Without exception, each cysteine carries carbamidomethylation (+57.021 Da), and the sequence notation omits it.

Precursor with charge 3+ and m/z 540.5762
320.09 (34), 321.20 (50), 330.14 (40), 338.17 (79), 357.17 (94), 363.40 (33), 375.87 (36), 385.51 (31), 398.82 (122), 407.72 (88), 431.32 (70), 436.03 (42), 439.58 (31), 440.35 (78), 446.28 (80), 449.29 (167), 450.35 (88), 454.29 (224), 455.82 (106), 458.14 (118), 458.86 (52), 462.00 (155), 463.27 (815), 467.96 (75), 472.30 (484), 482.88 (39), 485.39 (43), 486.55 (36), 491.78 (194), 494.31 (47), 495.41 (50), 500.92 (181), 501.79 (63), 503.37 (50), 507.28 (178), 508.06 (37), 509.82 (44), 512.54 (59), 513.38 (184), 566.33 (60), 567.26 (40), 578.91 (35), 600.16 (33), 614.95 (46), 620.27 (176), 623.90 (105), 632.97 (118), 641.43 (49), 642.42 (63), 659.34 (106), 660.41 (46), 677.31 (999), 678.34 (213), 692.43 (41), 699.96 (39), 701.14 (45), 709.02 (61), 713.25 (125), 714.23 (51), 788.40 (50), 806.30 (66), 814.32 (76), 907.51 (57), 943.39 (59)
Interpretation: LSHPMM(+15.99)TEGSSNQGK, 75%; LSHPM(+15.99)MTEGSSNQGK, 25%
Same sequence; the site is what is uncertain.
Source protein: Protein p97 cilium adhesin (P97, Q601L9)
Annotation, assuming the first: y4 at 446.28 | y6 at 620.27 | y7 at 677.31 | y8 at 806.30 | y9 at 907.51 | y9^2 at 454.29 | b3 at 338.17 | b5 at 566.33 | b6 at 713.25 | b6^2 at 357.17 | b7 at 814.32 | b7^2 at 407.72 | b8 at 943.39 | b8^2 at 472.30 | b9^2 at 500.92 | y7-18 at 659.34 | y12-18^2 at 632.97 | b7-18^2 at 398.82 | b8-18^2 at 463.27 | b9-18^2 at 491.78 | y7-18 isotope at 660.41 | y7 isotope at 678.34 | b6 isotope at 714.23

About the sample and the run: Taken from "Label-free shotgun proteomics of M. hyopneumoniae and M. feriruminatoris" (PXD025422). Organisms in this study: Mesomycoplasma hyopneumoniae 232 and Mycoplasma feriruminatoris. Digestion was done with trypsin. Instrument: LTQ Orbitrap Velos, CID. Expect fragment mass errors of up to 0.5 m/z.